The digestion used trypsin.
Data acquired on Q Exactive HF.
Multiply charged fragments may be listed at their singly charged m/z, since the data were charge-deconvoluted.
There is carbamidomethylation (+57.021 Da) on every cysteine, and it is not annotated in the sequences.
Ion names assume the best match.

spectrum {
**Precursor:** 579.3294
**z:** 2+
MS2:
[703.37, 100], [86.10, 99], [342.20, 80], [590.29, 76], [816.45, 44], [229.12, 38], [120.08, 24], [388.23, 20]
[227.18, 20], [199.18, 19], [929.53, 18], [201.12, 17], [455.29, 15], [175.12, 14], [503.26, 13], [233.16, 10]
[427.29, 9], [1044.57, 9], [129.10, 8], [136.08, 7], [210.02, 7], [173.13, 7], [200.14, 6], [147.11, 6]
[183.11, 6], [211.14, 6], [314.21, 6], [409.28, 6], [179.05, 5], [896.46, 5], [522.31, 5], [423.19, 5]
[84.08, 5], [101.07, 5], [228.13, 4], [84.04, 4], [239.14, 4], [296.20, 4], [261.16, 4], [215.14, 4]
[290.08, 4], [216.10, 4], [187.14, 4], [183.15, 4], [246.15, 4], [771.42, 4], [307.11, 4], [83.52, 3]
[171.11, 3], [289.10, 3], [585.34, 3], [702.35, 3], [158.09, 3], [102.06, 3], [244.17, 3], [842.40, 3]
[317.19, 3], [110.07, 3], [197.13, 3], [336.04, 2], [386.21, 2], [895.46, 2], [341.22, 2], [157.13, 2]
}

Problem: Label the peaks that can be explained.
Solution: y1+ = 175.12; y2+ = 246.15; y3+ = 317.19; y4+ = 388.23; y5+ = 503.26; y6+ = 590.29; y7+ = 703.37; y8+ = 816.45; y9+ = 929.53; y10+ = 1044.57; b2+ = 229.12; b3+ = 342.20; b4+ = 455.29; y1-NH3+ = 158.09; a2+ = 201.12; a3+ = 314.21; a4+ = 427.29; LL-CO internal = 199.18; LL internal = 227.18; Imm-L/I = 86.10

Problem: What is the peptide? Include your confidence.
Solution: LDLLLSDAAAR
Confidence: very high

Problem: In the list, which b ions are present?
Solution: b2, b3 and b4.

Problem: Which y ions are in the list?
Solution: y1, y2, y3, y4, y5, y6, y7, y8, y9 and y10.

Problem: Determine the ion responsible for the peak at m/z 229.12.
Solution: Peak at m/z 229.12, assigned b2+: the first 2 residues (LD), charge 1+.

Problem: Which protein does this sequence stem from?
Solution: Adenylosuccinate synthetase, chloroplastic (PURA, Q96529), residues 227 to 237.